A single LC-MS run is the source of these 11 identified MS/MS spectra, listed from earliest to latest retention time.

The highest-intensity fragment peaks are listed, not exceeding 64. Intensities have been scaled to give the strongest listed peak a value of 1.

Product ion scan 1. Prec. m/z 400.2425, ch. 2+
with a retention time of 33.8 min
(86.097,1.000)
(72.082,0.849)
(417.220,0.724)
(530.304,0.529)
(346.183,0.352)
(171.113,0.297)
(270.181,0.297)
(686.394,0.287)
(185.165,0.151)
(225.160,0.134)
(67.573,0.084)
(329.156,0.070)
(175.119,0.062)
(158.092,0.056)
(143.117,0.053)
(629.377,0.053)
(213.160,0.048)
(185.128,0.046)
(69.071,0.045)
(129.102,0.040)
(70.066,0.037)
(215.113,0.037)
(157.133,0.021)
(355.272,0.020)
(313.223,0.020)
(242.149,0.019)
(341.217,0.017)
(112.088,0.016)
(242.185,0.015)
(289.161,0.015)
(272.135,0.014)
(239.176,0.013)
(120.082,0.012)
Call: LGVNLQR
Chance of being right: 0.90
Modifications: none
Elemental formula: C34H62N12O10
Interpreted peaks: immonium V (72.08) | immonium L/I (86.10) | immonium R-NH3 (112.09) | a2 (143.12) | y1-NH3 (158.09) | b2 (171.11) | y1 (175.12) | LQ internal (242.15) | a3 (242.19) | b3 (270.18) | y4 (530.30) | y5 (629.38) | y6 (686.39)

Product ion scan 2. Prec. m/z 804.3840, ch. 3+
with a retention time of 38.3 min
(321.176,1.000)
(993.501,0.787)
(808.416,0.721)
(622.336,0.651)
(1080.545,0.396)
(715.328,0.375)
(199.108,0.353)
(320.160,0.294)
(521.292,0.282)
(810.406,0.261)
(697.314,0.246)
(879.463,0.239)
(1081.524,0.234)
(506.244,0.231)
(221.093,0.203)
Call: TPSPSSSALNSSNTSNAWTTVSSK
Chance of being right: 0.90
Modifications: none
Elemental formula: C99H159N29O41
Interpreted peaks: b2 (199.11) | y3 (321.18) | y5 (521.29) | y6 (622.34) | b8-H2O (697.31) | b8 (715.33) | y7 (808.42) | b9-H2O (810.41) | y8 (879.46) | y9 (993.50) | y10 (1080.55)

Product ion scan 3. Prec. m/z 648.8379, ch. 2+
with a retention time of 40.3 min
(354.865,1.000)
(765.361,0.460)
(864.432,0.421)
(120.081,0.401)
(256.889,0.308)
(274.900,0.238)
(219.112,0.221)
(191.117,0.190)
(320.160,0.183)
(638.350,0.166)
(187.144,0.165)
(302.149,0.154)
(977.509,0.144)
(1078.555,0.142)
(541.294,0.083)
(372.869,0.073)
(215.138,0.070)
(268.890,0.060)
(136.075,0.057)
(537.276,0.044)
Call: FATLVNNNFTR
Chance of being right: 0.99
Modifications: none
Elemental formula: C58H89N17O17
Interpreted peaks: immonium F (120.08) | TL-CO internal (187.14) | a2 (191.12) | TL internal (215.14) | b2 (219.11) | b3-H2O (302.15) | b3 (320.16) | y4 (537.28) | y6 (765.36) | y7 (864.43) | y8 (977.51) | y9 (1078.56)

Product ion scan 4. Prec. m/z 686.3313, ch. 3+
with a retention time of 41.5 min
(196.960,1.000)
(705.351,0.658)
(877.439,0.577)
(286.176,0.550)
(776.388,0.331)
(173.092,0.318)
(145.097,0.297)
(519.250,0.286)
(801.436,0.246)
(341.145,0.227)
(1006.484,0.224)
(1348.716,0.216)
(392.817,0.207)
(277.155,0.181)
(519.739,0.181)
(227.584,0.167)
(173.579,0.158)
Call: TALVYPENYETASVNTER
Chance of being right: 0.90
Modifications: none
Elemental formula: C89H137N23O33
Interpreted peaks: a2 (145.10) | b2 (173.09) | b3 (286.18) | PEN internal (341.15) | y4 (519.25) | y6 (705.35) | y7 (776.39) | y8 (877.44) | y9 (1006.48)

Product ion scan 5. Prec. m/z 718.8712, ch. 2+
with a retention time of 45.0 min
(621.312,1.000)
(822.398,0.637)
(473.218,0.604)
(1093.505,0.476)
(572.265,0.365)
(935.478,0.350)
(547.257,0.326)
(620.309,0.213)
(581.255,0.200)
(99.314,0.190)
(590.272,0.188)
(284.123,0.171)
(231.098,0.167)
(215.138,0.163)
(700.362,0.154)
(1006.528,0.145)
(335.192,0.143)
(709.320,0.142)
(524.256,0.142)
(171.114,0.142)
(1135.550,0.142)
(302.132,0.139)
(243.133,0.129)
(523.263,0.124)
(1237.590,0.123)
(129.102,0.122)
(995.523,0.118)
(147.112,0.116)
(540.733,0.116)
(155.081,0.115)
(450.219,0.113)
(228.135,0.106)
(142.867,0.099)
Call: LSTEAILQMDSTK
Chance of being right: 0.99
Modifications: none
Elemental formula: C60H105N15O23S
Interpreted peaks: y1-H2O (129.10) | y1 (147.11) | TEA-H2O internal (284.12) | TEA internal (302.13) | y3 (335.19) | y4 (450.22) | y5 (581.26) | y6 (709.32) | y7 (822.40) | y8 (935.48) | y9 (1006.53) | y10 (1135.55)

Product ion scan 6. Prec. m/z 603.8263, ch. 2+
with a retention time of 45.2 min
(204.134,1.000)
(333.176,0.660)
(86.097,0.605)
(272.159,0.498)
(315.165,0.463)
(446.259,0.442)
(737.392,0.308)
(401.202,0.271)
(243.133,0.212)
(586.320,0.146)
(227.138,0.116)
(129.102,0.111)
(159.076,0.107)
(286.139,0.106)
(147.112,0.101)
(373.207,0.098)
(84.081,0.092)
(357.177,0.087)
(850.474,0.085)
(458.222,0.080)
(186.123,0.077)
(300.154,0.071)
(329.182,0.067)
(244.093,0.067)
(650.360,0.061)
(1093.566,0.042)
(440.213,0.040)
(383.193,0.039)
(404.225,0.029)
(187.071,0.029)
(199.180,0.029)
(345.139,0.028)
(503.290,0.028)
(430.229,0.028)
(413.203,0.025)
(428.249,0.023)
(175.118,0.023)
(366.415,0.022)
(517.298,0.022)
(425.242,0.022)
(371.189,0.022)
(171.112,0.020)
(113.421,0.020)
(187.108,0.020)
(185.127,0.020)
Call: IGDAISFVTQR
Chance of being right: 0.99
Modifications: none
Elemental formula: C53H87N15O17
Interpreted peaks: immonium L/I (86.10) | b2 (171.11) | y1 (175.12) | GDA internal (244.09) | AIS internal (272.16) | b3 (286.14) | DAI internal (300.15) | a4 (329.18) | b4 (357.18) | y3 (404.23) | y4 (503.29) | y5 (650.36) | y6 (737.39) | y7 (850.47) | y10 (1093.57)

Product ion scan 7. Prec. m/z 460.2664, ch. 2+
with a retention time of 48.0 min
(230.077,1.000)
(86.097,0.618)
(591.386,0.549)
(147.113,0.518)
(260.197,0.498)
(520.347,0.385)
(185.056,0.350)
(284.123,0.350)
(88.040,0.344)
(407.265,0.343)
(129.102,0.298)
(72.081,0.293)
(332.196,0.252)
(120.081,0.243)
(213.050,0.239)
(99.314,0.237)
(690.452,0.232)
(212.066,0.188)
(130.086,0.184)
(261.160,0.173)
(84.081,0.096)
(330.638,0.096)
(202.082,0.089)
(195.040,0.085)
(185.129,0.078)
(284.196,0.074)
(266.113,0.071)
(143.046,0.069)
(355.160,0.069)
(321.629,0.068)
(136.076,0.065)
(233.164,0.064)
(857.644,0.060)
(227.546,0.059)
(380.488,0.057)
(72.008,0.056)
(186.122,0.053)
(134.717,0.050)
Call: DNVALFLK
Chance of being right: 0.99
Modifications: none
Elemental formula: C43H70N10O12
Interpreted peaks: immonium V (72.08) | immonium K-NH3 (84.08) | immonium L/I (86.10) | a1 (88.04) | immonium F (120.08) | y1-H2O (129.10) | y1-NH3 (130.09) | y1 (147.11) | AL internal (185.13) | a2 (202.08) | b2-H2O (212.07) | b2-NH3 (213.05) | b2 (230.08) | LF-CO internal (233.16) | y2 (260.20) | LF internal (261.16) | VAL internal (284.20) | ALF internal (332.20) | y3 (407.27) | y4 (520.35) | y5 (591.39) | y6 (690.45)

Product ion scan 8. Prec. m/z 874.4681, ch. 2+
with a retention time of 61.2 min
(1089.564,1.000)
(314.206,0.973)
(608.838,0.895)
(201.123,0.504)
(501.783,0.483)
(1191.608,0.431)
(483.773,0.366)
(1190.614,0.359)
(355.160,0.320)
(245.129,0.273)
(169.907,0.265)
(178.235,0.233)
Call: SLIMLTPQEQEAFLK
Chance of being right: 0.90
Modifications: none
Elemental formula: C79H130N18O24S
Interpreted peaks: b2 (201.12) | b3 (314.21) | PQE internal (355.16) | y9 (1089.56) | y10 (1190.61) | y10 iso1 (1191.61)

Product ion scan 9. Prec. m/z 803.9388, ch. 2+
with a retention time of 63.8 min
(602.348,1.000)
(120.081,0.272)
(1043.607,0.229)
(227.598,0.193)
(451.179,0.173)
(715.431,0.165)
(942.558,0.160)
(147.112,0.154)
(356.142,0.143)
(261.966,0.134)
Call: FSDTLTNLLPSISAK
Chance of being right: 0.90
Modifications: none
Elemental formula: C72H119N17O24
Interpreted peaks: immonium F (120.08) | y1 (147.11) | b4 (451.18) | y6 (602.35) | y7 (715.43) | y9 (942.56) | y10 (1043.61)

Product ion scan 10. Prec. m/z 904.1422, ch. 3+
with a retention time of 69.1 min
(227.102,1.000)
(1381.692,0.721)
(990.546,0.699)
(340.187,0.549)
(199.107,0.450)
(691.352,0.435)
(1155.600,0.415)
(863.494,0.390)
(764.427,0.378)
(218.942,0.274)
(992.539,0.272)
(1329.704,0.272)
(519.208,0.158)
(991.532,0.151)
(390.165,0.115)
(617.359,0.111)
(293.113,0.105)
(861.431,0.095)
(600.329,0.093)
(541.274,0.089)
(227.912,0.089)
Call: FKPFNSIGVPELPEYEVFQQTLK
Chance of being right: 0.90
Modifications: none
Elemental formula: C129H192N28O36
Interpreted peaks: PE-CO internal (199.11) | PE internal (227.10) | EY internal (293.11) | PEL internal (340.19) | PEY internal (390.17) | PEYE internal (519.21) | y5-NH3 (600.33) | y5 (617.36) | y11++ (691.35) | y6 (764.43) | y7 (863.49) | b9 (990.55) | y8 (992.54) | y9 (1155.60) | b12 (1329.70) | y11 (1381.69)

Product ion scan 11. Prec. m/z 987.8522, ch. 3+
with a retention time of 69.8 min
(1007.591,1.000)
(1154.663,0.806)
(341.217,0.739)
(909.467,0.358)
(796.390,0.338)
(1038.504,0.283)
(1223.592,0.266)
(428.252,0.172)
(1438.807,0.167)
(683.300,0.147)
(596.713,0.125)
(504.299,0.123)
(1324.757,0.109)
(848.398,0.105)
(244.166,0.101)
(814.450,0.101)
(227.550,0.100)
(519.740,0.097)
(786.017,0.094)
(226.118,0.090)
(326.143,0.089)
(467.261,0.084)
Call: TSHLDELIENANSVNGIFPQLQLSPPK
Chance of being right: 0.99
Modifications: none
Elemental formula: C131H209N35O43
Interpreted peaks: PQ internal (226.12) | y2 (244.17) | b3 (326.14) | y3 (341.22) | y4 (428.25) | PQLQ internal (467.26) | y9++ (504.30) | b6 (683.30) | b7 (796.39) | b8 (909.47) | y9 (1007.59) | b9 (1038.50) | y10 (1154.66) | b11 (1223.59) | y12 (1324.76) | y13 (1438.81)

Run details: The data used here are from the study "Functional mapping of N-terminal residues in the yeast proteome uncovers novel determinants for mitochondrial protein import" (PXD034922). Sample species: Saccharomyces cerevisiae. The sample: strain: BY4741; material: cells; genotype: MAK3-protein A tagged; treatment: bait Mak3p (NatC); extract: IgG affinity purification of translating ribosomes (sel-TRAP). enzyme=trypsin. The measurements used Q Exactive as the mass spectrometer and HCD for fragmentation.